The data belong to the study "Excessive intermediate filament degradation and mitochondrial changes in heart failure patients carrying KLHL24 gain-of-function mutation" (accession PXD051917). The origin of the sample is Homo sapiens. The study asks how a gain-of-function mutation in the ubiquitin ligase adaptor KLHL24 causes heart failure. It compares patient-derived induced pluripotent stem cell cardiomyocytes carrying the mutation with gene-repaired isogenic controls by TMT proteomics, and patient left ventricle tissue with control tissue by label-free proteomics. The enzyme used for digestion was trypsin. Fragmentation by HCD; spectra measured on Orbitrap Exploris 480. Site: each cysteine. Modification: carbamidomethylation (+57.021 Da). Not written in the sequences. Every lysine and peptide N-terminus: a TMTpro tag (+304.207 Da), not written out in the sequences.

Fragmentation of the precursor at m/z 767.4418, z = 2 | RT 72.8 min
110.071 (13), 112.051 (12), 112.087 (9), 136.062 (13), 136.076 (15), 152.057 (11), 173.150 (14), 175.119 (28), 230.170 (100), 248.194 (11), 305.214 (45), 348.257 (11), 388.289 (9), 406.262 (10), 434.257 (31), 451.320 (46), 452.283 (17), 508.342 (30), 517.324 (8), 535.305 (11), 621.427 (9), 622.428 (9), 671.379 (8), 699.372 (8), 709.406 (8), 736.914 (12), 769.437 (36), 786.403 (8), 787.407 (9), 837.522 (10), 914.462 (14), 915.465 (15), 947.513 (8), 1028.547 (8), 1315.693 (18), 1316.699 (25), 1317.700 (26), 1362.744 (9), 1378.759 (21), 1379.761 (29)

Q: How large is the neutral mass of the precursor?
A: Multiplying (m/z − 1.00728) by 2 gives a neutral mass of 1532.869 Da.

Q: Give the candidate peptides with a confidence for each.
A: ETYSQLGK
Match confidence: 95%
Next best: nothing close

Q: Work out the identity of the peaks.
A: 451.320 is y1; 508.342 is y2; 621.427 is y3; 434.257 is b1; 535.305 is b2; 406.262 is a1; 136.076 is Y immonium; 305.214 is whole tag

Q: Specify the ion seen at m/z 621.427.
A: The ion observed at m/z 621.427 is y3. It represents the last 3 residues (LGK), charge 1+.